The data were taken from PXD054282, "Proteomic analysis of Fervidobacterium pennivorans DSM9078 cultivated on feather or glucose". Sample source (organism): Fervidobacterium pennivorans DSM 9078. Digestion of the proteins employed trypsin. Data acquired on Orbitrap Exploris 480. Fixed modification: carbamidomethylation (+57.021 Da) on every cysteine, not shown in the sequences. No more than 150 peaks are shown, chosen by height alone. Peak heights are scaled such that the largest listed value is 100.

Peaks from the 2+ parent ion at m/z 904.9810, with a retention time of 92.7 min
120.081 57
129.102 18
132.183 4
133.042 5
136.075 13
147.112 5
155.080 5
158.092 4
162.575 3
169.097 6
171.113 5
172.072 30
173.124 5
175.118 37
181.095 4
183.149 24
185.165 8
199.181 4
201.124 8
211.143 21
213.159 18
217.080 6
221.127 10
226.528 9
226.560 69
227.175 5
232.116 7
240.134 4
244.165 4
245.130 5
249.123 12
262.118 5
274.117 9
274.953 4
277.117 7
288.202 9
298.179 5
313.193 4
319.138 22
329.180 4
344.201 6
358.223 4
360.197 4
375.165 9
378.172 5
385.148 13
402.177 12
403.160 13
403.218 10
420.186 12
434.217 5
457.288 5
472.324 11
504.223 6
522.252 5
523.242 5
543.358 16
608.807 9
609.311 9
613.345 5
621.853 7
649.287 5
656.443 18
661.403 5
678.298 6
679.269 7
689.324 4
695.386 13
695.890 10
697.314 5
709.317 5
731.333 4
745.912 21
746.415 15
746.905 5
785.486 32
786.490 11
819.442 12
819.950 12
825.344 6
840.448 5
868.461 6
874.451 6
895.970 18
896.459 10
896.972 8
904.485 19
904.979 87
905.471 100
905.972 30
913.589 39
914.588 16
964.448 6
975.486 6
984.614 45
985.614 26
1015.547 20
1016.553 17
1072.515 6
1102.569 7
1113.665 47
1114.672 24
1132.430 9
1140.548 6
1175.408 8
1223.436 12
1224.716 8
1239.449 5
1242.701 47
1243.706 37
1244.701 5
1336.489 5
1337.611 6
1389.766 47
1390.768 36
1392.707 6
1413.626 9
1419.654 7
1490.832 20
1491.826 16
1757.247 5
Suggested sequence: GNFTFEEAKELAAILR
How sure: confident, 99%
Other possibilities: none found
Modified residues: none | Monoisotopic mass: 1807.9468 Da | Error: +0.3 ppm | Explained intensity: 58% | Bond coverage: 13 of 15 | Protein match: Protein translocase subunit SecD (secD, H9UE72) | Residues: 268-283 | Species: Fervidobacterium pennivorans | Measured neutral mass: 1807.947 Da | Residues the ladder does not order: G1-N2, A13-I14
Peak labels: y1 (175.118) | y2 (288.202) | y4 (472.324) | y5 (543.358) | y6 (656.443) | y7 (785.486) | y8 (913.589) | y8 2+ (457.288) | y9 (984.614) | y10 (1113.665) | y11 (1242.701) | y11 2+ (621.853) | y12 (1389.766) | y12 2+ (695.386) | y13 (1490.832) | y13 2+ (745.912) | y14 2+ (819.442) | b2 (172.072) | b3 (319.138) | b4 (420.186) | b7 (825.344) | b12 (1337.611) | y1-NH3 (158.092) | y11-NH3 2+ (613.345) | b4-H2O (402.177) | b4-NH3 (403.160) | b6-H2O (678.298) | b6-NH3 (679.269) | b9-NH3 2+ (504.223) | precursor-H2O 2+ (895.970) | precursor-NH3 2+ (896.459) | precursor 2+ (904.979) | internal IL-CO (199.181) | internal FT-CO (221.127) | internal IL (227.175) | internal FT (249.123) | internal NF (262.118) | internal FE (277.117) | internal EAK (329.180) | immonium F (120.081) | y12 2+ isotope (695.890) | y13 2+ isotope (746.415) | y7 isotope (786.490) | y14 2+ isotope (819.950) | y8 isotope (914.588) | y9 isotope (985.614) | y10 isotope (1114.672) | y11 isotope (1243.706) | y11 2nd isotope (1244.701) | y12 isotope (1390.768) | y13 isotope (1491.826)